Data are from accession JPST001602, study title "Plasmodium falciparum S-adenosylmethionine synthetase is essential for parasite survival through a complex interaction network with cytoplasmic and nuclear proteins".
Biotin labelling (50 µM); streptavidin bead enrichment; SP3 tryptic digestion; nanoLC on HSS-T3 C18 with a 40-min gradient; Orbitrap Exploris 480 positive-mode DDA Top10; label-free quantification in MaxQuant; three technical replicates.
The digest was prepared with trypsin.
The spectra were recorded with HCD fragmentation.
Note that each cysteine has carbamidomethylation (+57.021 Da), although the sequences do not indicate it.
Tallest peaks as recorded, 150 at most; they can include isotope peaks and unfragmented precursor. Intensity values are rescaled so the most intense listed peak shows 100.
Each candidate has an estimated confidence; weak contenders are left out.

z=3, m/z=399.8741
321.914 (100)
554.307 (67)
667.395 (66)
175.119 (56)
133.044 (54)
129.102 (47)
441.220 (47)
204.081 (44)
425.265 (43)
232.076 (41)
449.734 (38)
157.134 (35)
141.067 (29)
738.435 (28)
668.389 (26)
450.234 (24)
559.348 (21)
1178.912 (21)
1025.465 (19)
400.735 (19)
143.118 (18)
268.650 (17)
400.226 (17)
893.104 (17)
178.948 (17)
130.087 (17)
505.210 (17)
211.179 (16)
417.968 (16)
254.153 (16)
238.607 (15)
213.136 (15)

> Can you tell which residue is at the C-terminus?
Arginine, written R.

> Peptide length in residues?
It contains 10 residues.

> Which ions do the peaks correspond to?
175.119	y1 +R
425.265	y3 +HI
213.136	y3++
554.307	y4 +E
667.395	y5 +L
738.435	y6 +A
449.734	y7++ +C
268.650	y4-H2O++
441.220	y7-NH3++
133.044	C(cam) immonium
450.234	y7++ isotope

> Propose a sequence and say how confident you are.
- EGICALEHIR	0.99

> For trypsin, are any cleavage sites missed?
No.

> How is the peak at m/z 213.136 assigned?
m/z 213.136 is due to y3++, that is, the last 3 residues (HIR), charge 2+.